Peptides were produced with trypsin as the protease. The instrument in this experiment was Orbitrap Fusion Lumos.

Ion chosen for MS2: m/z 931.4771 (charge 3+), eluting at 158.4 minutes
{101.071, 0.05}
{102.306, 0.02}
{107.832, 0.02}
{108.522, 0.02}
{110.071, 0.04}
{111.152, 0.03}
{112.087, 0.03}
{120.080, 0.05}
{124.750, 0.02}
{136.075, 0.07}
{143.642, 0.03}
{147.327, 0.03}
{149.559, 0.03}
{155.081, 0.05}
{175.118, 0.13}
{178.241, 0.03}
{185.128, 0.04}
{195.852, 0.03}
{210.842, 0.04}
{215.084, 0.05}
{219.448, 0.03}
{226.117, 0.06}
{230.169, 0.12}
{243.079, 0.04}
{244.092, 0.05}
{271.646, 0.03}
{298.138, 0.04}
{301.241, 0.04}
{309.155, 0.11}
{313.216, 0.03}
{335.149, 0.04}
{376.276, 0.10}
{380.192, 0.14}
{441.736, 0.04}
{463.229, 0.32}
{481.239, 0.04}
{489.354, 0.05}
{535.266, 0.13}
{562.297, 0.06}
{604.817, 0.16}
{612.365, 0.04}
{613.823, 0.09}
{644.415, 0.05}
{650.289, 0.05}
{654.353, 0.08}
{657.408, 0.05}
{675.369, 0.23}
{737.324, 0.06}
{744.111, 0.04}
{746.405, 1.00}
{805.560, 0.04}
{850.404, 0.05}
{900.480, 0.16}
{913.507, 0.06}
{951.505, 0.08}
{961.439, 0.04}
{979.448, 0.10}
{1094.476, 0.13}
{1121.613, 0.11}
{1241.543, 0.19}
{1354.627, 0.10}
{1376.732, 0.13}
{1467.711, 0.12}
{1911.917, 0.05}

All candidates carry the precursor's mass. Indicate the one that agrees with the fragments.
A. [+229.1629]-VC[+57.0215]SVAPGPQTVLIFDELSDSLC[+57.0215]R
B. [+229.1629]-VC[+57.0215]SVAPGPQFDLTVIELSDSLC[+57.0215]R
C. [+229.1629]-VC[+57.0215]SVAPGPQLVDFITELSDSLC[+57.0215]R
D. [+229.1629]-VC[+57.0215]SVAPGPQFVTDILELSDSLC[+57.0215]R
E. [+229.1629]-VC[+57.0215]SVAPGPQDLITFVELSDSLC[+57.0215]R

A
Matching the b and y ions to the spectrum gives 14 for A, 10 for B, 10 for C, 10 for D and 10 for E.

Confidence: 99%
Fragment matches: {"y1": 175.118, "y2": 335.149, "y4": 535.266, "y5": 650.289, "y6": 737.324, "y7": 850.404, "y8": 979.448, "y9": 1094.476, "y10": 1241.543, "y11": 1354.627, "y12": 1467.711, "b4": 675.369, "b5": 746.405, "b7": 900.480, "y8-H2O": 961.439, "a1": 301.241, "int. PG": 155.081, "int. PQ": 226.117, "int. PGPQ": 380.192, "int. PGPQT": 481.239, "imm Q": 101.071, "imm R-NH3": 112.087, "imm F": 120.080, "tag ion": 230.169}